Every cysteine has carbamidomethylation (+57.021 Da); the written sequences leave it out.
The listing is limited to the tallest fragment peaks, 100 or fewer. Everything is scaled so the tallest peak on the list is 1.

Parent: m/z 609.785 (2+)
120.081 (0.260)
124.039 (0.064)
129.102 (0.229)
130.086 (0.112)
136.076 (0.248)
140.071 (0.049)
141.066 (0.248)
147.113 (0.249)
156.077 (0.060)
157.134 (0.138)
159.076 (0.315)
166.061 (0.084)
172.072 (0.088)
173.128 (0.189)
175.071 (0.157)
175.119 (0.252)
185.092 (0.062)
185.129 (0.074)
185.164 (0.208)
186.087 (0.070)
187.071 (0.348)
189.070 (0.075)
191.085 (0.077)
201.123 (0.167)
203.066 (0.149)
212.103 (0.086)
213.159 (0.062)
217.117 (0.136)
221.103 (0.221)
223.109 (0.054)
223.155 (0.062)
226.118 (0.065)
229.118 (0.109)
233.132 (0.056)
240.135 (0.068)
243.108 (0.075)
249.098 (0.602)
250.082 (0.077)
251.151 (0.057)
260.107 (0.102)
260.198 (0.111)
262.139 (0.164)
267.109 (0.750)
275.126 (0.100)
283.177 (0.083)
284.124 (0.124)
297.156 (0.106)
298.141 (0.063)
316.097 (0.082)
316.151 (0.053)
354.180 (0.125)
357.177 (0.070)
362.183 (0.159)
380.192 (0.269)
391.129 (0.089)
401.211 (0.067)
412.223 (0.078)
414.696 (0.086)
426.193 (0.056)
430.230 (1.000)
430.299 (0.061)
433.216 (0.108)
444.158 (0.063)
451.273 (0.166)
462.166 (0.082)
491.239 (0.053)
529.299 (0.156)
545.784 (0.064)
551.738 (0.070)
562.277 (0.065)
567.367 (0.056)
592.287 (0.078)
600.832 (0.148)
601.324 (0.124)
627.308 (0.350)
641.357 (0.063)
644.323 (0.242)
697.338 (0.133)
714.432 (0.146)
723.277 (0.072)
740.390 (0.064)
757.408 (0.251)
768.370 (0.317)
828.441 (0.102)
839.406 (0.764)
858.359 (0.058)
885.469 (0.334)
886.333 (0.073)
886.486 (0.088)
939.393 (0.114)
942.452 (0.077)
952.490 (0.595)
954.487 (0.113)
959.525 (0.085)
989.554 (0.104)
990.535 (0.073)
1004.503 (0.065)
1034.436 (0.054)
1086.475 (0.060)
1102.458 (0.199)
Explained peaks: 147.11 is y1+ +K | 262.14 is y2+ +D | 430.23 is y4+ +PA | 529.30 is y5+ +V | 644.32 is y6+ +D | 757.41 is y7+ +I | 828.44 is y8+ +A | 885.47 is y9+ +G | 203.07 is b2+ +DS | 391.13 is b4+ +MG | 462.17 is b5+ +A | 129.10 is y1-H2O+ | 130.09 is y1-NH3+ | 316.15 is y3-NH3+ | 412.22 is y4-H2O+ | 740.39 is y7-NH3+ | 316.10 is b3-H2O+ | 444.16 is b5-H2O+ | 175.07 is a2+ | 260.11 is internal MGA | 284.12 is internal PAD | 357.18 is internal GAID
Interpretation: DSMGAIDVPADK - 99%
Formula: C50H83N13O20S
Organism: Escherichia coli
Observed mass: 1217.555 Da
Stretches of unproven order: D1-S2, P9-A10

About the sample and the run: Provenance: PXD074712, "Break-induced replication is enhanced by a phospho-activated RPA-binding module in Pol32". Species listed for the study: Escherichia coli and Saccharomyces cerevisiae. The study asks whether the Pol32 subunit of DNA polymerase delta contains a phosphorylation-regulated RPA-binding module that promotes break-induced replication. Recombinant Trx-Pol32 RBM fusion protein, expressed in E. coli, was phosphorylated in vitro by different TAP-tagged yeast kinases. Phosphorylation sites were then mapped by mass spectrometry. Experimental condition: material: recombinant Trx-Pol32 RBM (aa 248-264) fusion protein expressed in E. coli; treatment: in vitro kinase reaction with TAP-tagged Cdc7. Digestion: trypsin. Fragmentation: HCD; instrument: Orbitrap Exploris 480.